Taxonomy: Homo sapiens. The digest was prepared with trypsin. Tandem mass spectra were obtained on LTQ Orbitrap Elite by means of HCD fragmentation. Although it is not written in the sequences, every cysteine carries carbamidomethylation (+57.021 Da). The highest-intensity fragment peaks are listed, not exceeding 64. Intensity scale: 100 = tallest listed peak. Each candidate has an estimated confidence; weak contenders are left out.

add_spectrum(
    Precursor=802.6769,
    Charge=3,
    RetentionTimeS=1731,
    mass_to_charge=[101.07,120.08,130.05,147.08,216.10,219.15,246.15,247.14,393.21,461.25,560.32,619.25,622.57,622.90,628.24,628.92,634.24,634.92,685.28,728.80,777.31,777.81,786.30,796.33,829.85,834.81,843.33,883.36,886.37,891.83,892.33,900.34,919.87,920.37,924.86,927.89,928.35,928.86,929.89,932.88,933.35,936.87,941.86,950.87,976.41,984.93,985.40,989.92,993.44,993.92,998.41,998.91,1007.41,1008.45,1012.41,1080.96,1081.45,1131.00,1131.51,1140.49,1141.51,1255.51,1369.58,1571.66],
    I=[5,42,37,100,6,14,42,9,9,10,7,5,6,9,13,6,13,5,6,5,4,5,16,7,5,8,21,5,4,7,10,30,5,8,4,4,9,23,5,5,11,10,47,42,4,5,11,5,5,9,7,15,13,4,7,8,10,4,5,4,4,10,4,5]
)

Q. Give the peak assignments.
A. 147.08 (y1+ +Q), 246.15 (y2+ +V), 393.21 (y3+ +F), 796.33 (b7+), 883.36 (b8+ +S), 1012.41 (b9+ +E), 1140.49 (b10+ +Q), 1255.51 (b11+ +D), 628.24 (b11++), 685.28 (b12++ +N), 728.80 (b13++ +S), 786.30 (b14++ +D), 843.33 (b15++ +N), 900.34 (b16++ +N), 950.87 (b17++ +T), 1007.41 (b18++ +I), 1080.96 (b19++ +F), 130.05 (y1-NH3+), 619.25 (b11-H2O++), 834.81 (b15-NH3++), 891.83 (b16-NH3++), 941.86 (b17-H2O++), 998.41 (b18-H2O++), 998.91 (b18-NH3++), 216.10 (a2+), 219.15 (int(FV-CO)), 247.14 (int(FV)), 101.07 (Imm-Q), 120.08 (Imm-F), 892.33 (b16-NH3++ iso1)

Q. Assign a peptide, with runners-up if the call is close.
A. DQGSRHDSEQDNSDNNTIFVQ
How sure: confident

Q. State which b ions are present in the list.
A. b7, b8, b9, b10, b11, b12, b13, b14, b15, b16, b17, b18 and b19.

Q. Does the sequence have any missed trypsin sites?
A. Missed after R5; count 1.

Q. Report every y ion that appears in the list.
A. y1, y2 and y3.